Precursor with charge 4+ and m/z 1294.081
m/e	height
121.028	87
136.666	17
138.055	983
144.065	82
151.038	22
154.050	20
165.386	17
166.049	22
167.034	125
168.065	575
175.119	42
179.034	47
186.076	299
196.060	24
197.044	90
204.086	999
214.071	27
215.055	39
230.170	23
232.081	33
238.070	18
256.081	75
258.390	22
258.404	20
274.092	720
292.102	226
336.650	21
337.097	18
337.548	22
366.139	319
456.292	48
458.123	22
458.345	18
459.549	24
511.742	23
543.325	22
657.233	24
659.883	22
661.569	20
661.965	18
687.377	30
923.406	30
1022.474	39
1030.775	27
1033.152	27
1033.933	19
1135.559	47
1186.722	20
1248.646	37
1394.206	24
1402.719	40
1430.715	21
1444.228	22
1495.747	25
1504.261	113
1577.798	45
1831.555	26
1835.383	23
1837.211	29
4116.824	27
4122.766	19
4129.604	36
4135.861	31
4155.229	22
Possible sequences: {"[TMT6plex]-GC[Carbamidomethyl]SSSTNVLLTLDNNVVN[Glycan:HexNAc4Hex6NeuAc2]GSSPAIR selected as M+2": "good"}
Molecular formula: C203[13C]4H345N40[15N]O108S; Intensity explained: 78%; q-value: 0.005; Protein: Thrombospondin-1 (Thbs1, P35441); Residues: 231-255; Precursor neutral mass: 5172.295 Da (M+2 peak); Order taken from the database: G1-N7, T11-D13, N14-N18, G19-S20, P22-I24
Fragment assignments: 175.119 -> y1; 456.292 -> y4; 543.325 -> y5; 687.377 -> y7; 923.406 -> b7; 1022.474 -> b8; 1135.559 -> b9; 1248.646 -> b10; 1577.798 -> b13; 138.055 -> HexNAc fragment oxonium; 144.065 -> HexNAc fragment oxonium; 168.065 -> HexNAc-2H2O oxonium; 186.076 -> HexNAc-H2O oxonium; 204.086 -> HexNAc oxonium; 274.092 -> NeuAc-H2O oxonium; 292.102 -> NeuAc oxonium; 366.139 -> HexHexNAc oxonium; 657.233 -> HexHexNAcNeuAc oxonium; 1402.719 -> Y0(2+); 1504.261 -> Y1(2+); 230.170 -> whole tag

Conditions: The sample material stems from Mus musculus. Recorded for this sample: material: primary lung fibroblasts; tmt channels: control, hypoosmotic, hyperosmotic, low temperature, high temperature (duplicates) mixed in one run. The proteins had been digested by trypsin. The instrument in this experiment was Q Exactive; ions were fragmented by HCD.